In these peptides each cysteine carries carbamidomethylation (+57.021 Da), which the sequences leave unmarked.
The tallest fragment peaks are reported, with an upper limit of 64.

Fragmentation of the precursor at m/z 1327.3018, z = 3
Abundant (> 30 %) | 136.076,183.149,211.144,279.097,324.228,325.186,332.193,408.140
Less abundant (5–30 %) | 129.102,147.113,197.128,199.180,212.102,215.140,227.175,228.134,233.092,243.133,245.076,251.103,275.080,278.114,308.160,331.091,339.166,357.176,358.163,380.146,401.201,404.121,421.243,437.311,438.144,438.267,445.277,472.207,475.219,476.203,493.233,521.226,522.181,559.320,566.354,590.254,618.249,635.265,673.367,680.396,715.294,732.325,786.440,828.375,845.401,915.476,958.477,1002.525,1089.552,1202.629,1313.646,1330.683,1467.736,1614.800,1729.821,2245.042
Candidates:
1) YDEINPILLENCYVSENAIDFHQISSELNNLGQK 99%
Calculated mass: 3978.8946 Da
Precursor error: -2.8 ppm
Cleavages seen: 21 of 33
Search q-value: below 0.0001
Order not shown by the fragments: Y1-D2, L9-I19, G32-Q33
Annotated peaks:
- 129.10: y1-H2O
- 136.08: Y immonium
- 147.11: y1
- 183.15: int PI-CO
- 199.18: int IL-CO
- 211.14: int PI
- 212.10: int NP
- 215.14: int EI-CO
- 227.18: int IL
- 228.13: int IN
- 243.13: int EI
- 245.08: int DE
- 251.10: a2
- 275.08: int NC
- 279.10: b2
- 324.23: int PIL
- 325.19: int INP
- 332.19: y3
- 339.17: int EIN-H2O
- 357.18: int EIN
- 358.16: int DEI
- 380.15: a3
- 404.12: int ENC
- 408.14: b3
- 437.31: int PILL
- 438.14: int NCY
- 445.28: y4
- 472.21: int DEIN
- 521.23: b4
- 559.32: y5
- 566.35: int PILLE
- 618.25: b5-NH3
- 635.27: b5
- 673.37: y6
- 680.40: int PILLEN
- 715.29: b6-NH3
- 732.33: b6
- 786.44: y7
- 828.38: b7-NH3
- 845.40: b7
- 915.48: y8
- 958.48: b8
- 1002.53: y9
- 1089.55: y10
- 1202.63: y11
- 1313.65: y12-NH3
- 1330.68: y12
- 1467.74: y13
- 1614.80: y14
- 1729.82: y15

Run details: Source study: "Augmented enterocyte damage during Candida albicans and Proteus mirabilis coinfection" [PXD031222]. The study covers Candida albicans and Proteus mirabilis HI4320. The sample: strain: HI4320; medium: KBM cell culture medium; treatment: none (unconditioned medium); time: 5 h. Protease: trypsin. Note that the instrument was Q Exactive HF.